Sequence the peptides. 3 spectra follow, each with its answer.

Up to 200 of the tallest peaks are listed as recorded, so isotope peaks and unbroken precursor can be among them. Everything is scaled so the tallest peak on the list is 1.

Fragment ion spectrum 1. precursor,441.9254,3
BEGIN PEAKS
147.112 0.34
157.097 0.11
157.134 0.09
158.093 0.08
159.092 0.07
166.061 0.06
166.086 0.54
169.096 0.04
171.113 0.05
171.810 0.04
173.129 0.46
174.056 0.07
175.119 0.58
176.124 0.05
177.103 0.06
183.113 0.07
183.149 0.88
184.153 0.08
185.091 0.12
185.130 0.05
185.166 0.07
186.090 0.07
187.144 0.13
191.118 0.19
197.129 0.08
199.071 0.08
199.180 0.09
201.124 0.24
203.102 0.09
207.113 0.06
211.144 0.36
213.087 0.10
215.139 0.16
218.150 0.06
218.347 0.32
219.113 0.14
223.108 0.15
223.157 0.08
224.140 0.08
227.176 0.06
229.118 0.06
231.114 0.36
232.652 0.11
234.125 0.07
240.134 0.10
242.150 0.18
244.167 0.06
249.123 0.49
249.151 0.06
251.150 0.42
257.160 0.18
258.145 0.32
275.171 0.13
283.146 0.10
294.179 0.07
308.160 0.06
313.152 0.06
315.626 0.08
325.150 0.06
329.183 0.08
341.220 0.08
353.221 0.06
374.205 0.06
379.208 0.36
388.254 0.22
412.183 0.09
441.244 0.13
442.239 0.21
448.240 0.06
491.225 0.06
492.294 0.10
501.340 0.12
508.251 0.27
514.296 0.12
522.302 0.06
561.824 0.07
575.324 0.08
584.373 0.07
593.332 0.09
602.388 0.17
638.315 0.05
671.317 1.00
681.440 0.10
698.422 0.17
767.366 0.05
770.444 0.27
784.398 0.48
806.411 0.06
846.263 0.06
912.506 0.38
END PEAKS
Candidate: LHQLTETLIQK
P(correct): 99%
Fragment ions:
251.150 b2
379.208 b3
147.112 y1
258.145 y2-NH3
388.254 y3
257.160 y2-H2O
602.388 y5
275.171 y2
501.340 y4
492.294 b4
223.157 a2
584.373 y5-H2O
806.411 b7-NH3

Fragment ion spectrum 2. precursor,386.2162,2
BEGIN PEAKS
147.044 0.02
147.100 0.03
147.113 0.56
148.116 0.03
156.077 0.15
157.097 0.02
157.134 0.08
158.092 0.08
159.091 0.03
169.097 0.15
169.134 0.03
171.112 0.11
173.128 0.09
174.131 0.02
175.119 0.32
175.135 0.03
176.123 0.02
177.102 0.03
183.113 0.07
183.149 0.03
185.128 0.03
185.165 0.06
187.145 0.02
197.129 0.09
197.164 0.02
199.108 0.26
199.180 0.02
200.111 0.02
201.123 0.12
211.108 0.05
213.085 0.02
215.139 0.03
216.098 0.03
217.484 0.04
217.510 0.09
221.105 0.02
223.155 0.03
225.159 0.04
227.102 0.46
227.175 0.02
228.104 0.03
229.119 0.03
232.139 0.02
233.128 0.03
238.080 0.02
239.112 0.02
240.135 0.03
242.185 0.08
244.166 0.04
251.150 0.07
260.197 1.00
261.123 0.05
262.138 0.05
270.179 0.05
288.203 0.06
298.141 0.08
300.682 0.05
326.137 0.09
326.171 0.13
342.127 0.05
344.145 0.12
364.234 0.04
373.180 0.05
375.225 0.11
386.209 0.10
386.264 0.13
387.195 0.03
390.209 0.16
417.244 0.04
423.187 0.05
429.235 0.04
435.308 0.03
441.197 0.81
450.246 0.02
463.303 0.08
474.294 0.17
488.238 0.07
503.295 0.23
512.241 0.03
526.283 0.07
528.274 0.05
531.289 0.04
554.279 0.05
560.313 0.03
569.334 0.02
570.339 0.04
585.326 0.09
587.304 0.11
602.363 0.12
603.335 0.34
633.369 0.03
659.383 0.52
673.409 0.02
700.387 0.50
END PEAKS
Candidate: APEVDIK
P(correct): 99%
Fragment ions:
260.197 y2
441.197 internal-PEVD
147.113 y1
700.387 y6
603.335 y5
474.294 y4
169.097 b2
326.171 internal-PEV
344.145 internal-EVD
375.225 y3
326.137 internal-EVD-H2O
585.326 y5-H2O
242.185 y2-H2O
298.141 b3
554.279 internal-PEVDI
512.241 b5
148.116 y1 M+1

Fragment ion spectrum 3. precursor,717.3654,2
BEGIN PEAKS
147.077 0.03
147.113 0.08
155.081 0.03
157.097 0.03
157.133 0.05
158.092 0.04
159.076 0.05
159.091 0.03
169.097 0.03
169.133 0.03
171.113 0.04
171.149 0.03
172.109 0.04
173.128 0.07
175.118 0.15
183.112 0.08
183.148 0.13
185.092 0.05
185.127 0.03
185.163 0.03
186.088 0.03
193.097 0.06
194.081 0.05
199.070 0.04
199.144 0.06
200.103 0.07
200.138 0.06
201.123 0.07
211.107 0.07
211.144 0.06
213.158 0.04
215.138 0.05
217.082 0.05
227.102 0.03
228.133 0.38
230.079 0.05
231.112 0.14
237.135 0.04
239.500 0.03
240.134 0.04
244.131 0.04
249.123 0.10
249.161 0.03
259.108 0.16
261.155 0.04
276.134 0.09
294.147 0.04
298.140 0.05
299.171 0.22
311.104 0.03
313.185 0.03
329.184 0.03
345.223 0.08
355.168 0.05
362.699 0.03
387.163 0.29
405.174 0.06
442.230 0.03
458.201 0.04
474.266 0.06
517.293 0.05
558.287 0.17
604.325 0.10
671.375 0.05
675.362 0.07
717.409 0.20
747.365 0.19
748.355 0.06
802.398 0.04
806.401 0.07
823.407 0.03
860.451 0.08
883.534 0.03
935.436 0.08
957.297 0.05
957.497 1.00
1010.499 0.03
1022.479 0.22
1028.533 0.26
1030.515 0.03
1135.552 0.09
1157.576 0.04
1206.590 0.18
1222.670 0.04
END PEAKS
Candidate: VQALSEMASEQLK
P(correct): 99%
Fragment ions:
228.133 b2
299.171 b3
1022.479 y9
1206.590 y11
604.325 y5
1135.552 y10
147.113 y1
935.436 y8
211.107 b2-NH3
675.362 y6
806.401 y7
200.138 a2
517.293 y4
329.184 y6-H2O^2
313.185 internal-QAL

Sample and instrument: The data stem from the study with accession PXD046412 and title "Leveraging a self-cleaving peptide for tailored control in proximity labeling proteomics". Sampled organism(s): Homo sapiens. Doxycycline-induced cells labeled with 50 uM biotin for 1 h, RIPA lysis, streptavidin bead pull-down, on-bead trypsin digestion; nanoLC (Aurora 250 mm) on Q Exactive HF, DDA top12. The peptides result from digestion with trypsin. The data come from Q Exactive HF. These are deconvoluted peaks, so an ion of higher charge, the precursor included, can appear at its 1+ m/z.